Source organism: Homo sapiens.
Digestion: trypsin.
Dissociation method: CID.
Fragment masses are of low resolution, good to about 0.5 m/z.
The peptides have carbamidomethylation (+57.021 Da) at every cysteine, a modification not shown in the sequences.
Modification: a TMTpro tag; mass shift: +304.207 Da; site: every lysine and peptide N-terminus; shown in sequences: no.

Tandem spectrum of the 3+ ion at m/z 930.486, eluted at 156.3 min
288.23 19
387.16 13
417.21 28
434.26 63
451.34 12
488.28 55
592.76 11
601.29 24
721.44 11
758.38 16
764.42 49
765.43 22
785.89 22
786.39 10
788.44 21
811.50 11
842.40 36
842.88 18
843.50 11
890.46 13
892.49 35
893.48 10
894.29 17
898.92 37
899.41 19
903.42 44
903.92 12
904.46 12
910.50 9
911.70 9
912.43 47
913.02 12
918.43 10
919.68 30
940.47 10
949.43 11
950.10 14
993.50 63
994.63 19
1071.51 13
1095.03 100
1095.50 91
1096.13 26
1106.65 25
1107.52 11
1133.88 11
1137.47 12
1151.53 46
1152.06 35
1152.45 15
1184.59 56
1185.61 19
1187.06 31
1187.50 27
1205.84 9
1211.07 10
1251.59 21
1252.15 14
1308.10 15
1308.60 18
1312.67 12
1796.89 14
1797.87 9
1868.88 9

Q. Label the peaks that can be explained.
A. 288.23 -> y2; 417.21 -> y3; 488.28 -> y4; 601.29 -> y5; 764.42 -> y6; 892.49 -> y7; 993.50 -> y8; 1106.65 -> y9; 434.26 -> b1; 788.44 -> b5; 903.42 -> b6; 1071.51 -> b8; 1184.59 -> b9; 592.76 -> b9(2+); 1312.67 -> b10; 721.44 -> b11(2+); 785.89 -> b12(2+); 842.40 -> b13(2+); 1796.89 -> b14; 898.92 -> b14(2+); 949.43 -> b15(2+); 1095.03 -> b17(2+); 1151.53 -> b18(2+); 1187.06 -> b19(2+); 1251.59 -> b20(2+); 1308.60 -> b21(2+); 940.47 -> b15-H2O(2+); 765.43 -> y6 M+1; 893.48 -> y7 M+1; 994.63 -> y8 M+1; 1107.52 -> y9 M+1; 1185.61 -> b9 M+1; 1797.87 -> b14 M+1

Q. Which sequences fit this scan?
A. EPGEADPAIQEELITQYLAELR
Posterior probability: 99%

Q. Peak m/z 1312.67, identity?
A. m/z 1312.67 = b10; the first 10 residues (EPGEADPAIQ), charge 1+.

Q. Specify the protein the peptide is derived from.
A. Tubulin-specific chaperone D (TBCD, Q9BTW9), residues 744 to 765.

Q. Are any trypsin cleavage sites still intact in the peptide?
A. There are none.

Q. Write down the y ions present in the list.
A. y2, y3, y4, y5, y6, y7, y8 and y9.